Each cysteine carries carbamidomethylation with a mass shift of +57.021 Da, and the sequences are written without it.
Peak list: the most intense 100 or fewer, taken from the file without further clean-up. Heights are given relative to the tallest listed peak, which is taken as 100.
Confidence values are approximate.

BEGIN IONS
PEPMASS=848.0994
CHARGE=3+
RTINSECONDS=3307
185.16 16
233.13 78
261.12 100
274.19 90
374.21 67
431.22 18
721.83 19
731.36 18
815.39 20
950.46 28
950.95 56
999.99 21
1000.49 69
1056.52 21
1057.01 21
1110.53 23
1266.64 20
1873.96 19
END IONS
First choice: GLPYIVGVNTFDGVLEHDINDVR, very likely, 90%
Modified residues: none | Chemical formula: C114H176N30O36 | Theoretical neutral mass: 2541.2864 Da | Precursor error: -3.9 ppm | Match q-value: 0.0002 | Measured neutral mass: 2541.276 Da | Order taken from the database: G1-Y4, G7-N9, T10-D12, G13-V14, L15-H17, D18-D21, V22-R23
Annotation:
m/z 274.19: y2
m/z 374.21: internal LPY
m/z 431.22: b4
m/z 731.36: y6
m/z 815.39: y14^2+
m/z 950.46: y17^2+
m/z 950.95: y17^2+ isotope
m/z 999.99: y18^2+
m/z 1056.52: y19^2+
m/z 1110.53: y9
m/z 1266.64: y11

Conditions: Sampled organism(s): Amycolatopsis mediterranei S699. The sample: material: cells. The peptides result from digestion with trypsin. Instrument of acquisition: Q Exactive.